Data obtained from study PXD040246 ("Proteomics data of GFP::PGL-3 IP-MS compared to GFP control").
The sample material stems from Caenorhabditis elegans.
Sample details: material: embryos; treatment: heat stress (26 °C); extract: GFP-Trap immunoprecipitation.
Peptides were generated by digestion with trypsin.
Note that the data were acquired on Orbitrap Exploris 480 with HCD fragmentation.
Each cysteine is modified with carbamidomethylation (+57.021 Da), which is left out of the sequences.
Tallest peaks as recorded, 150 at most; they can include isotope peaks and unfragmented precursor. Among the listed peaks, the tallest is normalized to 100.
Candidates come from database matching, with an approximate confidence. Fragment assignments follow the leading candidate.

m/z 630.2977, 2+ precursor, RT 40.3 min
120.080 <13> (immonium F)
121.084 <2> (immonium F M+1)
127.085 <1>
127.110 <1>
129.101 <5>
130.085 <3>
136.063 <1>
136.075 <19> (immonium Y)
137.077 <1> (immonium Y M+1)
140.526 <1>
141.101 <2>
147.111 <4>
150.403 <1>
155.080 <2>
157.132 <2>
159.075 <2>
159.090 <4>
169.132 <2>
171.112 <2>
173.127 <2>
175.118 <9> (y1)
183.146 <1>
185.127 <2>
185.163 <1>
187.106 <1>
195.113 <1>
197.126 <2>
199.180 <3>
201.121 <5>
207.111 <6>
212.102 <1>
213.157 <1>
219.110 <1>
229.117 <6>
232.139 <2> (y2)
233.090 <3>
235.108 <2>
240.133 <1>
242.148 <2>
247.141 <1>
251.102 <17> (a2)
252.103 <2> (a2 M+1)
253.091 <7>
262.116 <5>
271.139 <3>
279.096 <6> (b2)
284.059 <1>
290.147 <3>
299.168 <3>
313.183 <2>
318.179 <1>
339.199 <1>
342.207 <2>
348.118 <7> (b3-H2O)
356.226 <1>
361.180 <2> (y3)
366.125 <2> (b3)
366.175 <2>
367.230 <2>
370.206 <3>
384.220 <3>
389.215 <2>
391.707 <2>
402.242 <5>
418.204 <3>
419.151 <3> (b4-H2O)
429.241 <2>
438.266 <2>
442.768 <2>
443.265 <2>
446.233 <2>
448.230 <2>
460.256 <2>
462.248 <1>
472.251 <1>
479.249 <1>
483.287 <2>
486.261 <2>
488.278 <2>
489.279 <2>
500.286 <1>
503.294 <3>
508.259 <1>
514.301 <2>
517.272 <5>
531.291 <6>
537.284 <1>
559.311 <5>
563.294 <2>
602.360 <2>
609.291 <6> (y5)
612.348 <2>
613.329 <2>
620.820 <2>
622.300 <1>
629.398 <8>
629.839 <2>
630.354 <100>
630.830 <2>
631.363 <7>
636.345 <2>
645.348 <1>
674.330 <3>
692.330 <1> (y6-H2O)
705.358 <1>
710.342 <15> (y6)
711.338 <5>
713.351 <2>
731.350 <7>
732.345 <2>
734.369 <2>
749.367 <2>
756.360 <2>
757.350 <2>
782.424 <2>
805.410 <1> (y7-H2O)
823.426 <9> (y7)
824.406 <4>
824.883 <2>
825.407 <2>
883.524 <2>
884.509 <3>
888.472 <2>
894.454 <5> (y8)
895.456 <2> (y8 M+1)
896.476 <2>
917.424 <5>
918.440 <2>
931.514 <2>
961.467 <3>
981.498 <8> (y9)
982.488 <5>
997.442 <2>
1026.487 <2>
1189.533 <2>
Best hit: DYSALTTFEGR (very strong, 99%)
Explained intensity: 26% | Cleavages seen: 8 of 10 | Source protein: DDB1- and CUL4-associated factor homolog 1 (dcaf-1, Q21106) | Taxon: Caenorhabditis elegans | Precursor neutral mass: 1258.581 Da | Residues the ladder does not order: D1-Y2, T7-F8